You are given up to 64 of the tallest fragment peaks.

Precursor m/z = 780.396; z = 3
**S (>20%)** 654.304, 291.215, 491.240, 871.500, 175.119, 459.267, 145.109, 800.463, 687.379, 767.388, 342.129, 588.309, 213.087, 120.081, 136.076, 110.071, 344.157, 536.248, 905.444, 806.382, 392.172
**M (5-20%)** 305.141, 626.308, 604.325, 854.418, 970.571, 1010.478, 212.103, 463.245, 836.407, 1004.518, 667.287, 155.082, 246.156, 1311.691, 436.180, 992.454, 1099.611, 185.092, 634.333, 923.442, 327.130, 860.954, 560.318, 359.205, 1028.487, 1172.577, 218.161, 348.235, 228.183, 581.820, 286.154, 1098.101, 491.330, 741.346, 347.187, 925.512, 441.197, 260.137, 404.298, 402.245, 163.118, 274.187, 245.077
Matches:
1. (itraq4)-SC(cam)VYISSSPDEVALVEGVQR | high
Modifications: an iTRAQ 4-plex tag on the N-terminus and carbamidomethylation on C2 | Chemical formula: C97[13C]3H163N26[15N]O35S | Share of listed intensity explained: 61% | Bonds covered: 15 of 19 | Order taken from the database: S1-C2, P9-D10, V18-Q19
Peaks accounted for: 136.076 imm(Y), 145.109 intact tag, 175.119 y_1, 185.092 internal SP, 213.087 internal PD, 245.077 internal DE, 286.154 y_2-17, 342.129 internal PDE, 392.172 b_2, 402.245 y_3, 441.197 internal PDEV, 459.267 y_4, 463.245 a_3, 491.240 b_3, 588.309 y_5, 626.308 a_4, 654.304 b_4, 687.379 y_6, 767.388 b_5, 800.463 y_7, 836.407 b_6-18, 854.418 b_6, 871.500 y_8, 923.442 b_7-18, 970.571 y_9, 1010.478 b_8-18, 1028.487 b_8, 1099.611 y_10, 1311.691 y_12

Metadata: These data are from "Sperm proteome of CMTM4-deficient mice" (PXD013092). Sampled organism(s): Mus musculus. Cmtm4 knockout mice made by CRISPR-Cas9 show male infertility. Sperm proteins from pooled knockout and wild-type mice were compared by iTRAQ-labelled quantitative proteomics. Sample details: material: sperm; itraq mix: Cmtm4 knockout and wild type. Protein cleavage by trypsin. The data come from Q Exactive.